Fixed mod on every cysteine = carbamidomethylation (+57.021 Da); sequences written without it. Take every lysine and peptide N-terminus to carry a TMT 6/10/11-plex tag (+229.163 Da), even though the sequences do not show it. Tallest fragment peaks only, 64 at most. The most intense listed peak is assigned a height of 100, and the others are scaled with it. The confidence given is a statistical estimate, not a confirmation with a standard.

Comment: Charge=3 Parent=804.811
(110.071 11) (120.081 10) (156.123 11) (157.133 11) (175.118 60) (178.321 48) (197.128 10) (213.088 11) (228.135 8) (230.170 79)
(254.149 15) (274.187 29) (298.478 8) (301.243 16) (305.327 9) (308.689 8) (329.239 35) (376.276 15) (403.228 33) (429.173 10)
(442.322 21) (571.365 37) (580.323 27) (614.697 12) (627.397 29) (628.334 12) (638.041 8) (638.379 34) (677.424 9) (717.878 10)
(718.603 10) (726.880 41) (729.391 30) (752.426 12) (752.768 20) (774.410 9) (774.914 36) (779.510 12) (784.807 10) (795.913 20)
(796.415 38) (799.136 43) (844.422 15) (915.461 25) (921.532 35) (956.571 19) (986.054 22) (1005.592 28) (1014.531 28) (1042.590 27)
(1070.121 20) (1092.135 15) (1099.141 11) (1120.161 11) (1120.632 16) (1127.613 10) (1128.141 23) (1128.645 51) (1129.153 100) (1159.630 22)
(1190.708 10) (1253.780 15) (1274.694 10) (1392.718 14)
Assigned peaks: 175.118 y1, 274.187 y2, 403.228 y3, 1159.630 y7, 580.323 y7(2+), 921.532 y11(2+), 986.054 y12(2+), 1042.590 y13(2+), 329.239 b1, 442.322 b2, 571.365 b3, 1253.780 b7, 627.397 b7(2+), 1005.592 b11(2+), 1070.121 b12(2+), 301.243 a1, 799.136 precursor-NH3(3+), 110.071 immonium H, 120.081 immonium F, 230.170 cleaved tag
Best hit: VIEPLKDFHKDEVR
P(correct): 0.99
PTMs: only the fixed ones
Calculated mass: 2411.4145 Da
Share of listed intensity explained: 41%
Bond coverage: 7 of 13
Protein match: GMP synthase [glutamine-hydrolyzing] (GMPS, P49915)
Residues: 407-420
Organism: Homo sapiens
Neutral mass: 2411.411 Da
Order not shown by the fragments: P4-D7, F8-D11

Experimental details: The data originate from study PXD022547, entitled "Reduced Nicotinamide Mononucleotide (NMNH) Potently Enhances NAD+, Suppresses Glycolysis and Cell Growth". The sample was obtained from Homo sapiens. Sample conditions: material: cultured cells. For digestion, trypsin was used. Which instrument and fragmentation? Orbitrap Fusion Lumos and HCD.